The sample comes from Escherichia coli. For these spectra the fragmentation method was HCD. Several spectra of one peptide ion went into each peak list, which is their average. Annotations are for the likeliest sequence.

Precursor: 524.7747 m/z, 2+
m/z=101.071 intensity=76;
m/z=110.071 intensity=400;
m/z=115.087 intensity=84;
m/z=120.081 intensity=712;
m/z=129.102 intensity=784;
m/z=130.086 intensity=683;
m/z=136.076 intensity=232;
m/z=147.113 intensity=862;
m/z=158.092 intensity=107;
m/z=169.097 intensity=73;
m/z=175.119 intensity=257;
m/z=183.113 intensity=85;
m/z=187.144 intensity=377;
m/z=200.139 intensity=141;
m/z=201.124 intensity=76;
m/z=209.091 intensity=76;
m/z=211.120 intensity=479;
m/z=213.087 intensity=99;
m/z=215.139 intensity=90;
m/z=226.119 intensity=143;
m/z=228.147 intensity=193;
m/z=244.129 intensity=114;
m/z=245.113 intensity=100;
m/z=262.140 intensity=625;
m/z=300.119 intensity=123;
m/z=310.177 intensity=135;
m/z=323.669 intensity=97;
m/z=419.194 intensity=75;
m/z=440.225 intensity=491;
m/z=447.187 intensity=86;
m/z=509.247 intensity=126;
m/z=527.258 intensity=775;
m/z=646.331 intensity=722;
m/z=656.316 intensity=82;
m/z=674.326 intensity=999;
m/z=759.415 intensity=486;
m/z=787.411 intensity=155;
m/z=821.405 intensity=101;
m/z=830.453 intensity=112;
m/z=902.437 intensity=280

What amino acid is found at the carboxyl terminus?
Lysine (K)

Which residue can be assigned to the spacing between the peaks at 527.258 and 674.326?
For a gap of 147.068, the match is phenylalanine (F), with residue mass 147.068.

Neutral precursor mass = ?
1047.535 Da, the result of (m/z minus 1.00728) times 2.

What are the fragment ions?
147.11 [y1 +K], 262.14 [y2 +D], 821.41 [y7], 228.15 [b2 +AR], 440.23 [b4 +PD], 527.26 [b5 +S], 674.33 [b6 +F], 787.41 [b7 +I], 902.44 [b8 +D], 129.10 [y1-H2O], 130.09 [y1-NH3], 244.13 [y2-H2O], 245.11 [y2-NH3], 211.12 [b2-NH3], 509.25 [b5-H2O], 656.32 [b6-H2O], 646.33 [a6], 759.42 [a7], 213.09 [int PD], 300.12 [int PDS], 447.19 [int PDSF], 120.08 [F immonium]

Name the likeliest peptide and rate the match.
ARPDSFIDK 99%

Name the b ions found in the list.
b2, b4, b5, b6, b7 and b8.

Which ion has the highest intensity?
m/z 674.326 represents b6, namely the first 6 residues (ARPDSF), charge 1+.